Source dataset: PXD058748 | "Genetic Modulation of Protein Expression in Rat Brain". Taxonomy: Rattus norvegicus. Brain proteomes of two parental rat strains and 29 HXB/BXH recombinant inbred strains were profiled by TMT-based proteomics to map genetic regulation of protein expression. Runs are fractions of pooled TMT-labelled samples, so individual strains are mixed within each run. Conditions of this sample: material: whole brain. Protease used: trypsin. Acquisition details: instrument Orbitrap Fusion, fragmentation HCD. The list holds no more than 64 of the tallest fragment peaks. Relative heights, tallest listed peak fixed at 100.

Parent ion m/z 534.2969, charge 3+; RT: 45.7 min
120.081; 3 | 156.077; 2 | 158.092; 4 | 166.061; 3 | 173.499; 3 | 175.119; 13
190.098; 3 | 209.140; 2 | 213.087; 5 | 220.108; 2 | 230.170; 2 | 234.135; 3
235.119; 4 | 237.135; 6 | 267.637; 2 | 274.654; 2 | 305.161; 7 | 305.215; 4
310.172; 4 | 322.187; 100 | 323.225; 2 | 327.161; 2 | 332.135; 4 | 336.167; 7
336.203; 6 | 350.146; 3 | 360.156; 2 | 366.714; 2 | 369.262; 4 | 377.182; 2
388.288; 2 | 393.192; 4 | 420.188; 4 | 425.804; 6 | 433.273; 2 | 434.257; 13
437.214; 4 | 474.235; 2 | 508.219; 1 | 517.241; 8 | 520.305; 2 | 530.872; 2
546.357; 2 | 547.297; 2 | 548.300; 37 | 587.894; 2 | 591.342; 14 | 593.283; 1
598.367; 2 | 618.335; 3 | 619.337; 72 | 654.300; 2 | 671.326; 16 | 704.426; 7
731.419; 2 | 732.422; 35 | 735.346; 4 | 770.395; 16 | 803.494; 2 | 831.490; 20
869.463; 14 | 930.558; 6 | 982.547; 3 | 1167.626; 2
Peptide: [+304.2071]-ENAIVVHPDFR
Certainty: almost certain, 99%
Lower-ranked matches: none
Monoisotopic mass: 1599.8694 Da
Mass error: -0.3 ppm
Intensity explained: 85%
Bond coverage: 10 of 10
Source protein: von Willebrand factor A domain-containing protein 8 (Vwa8, A0A0G2K3W1)
Species: Rattus norvegicus
Precursor neutral mass: 1599.869 Da
Order not shown by the fragments: none
Interpreted peaks:
  120.081 Imm-F
  158.092 y1-NH3
  175.119 y1
  209.140 int VH-CO
  213.087 int PD
  235.119 int HP
  237.135 int VH
  267.637 y4(2+)
  305.161 y2-NH3
  305.215 whole tag
  322.187 y2
  327.161 y5-H2O(2+)
  336.167 y5(2+)
  336.203 int VVH
  350.146 int HPD
  360.156 int PDF
  420.188 y3-NH3
  434.257 b1
  437.214 y3
  517.241 y4-NH3
  520.305 a2
  548.300 b2
  591.342 a3
  619.337 b3
  654.300 y5-NH3
  671.326 y5
  704.426 a4
  732.422 b4
  770.395 y6
  803.494 a5
  831.490 b5
  869.463 y7
  930.558 b6
  982.547 y8
  1167.626 y10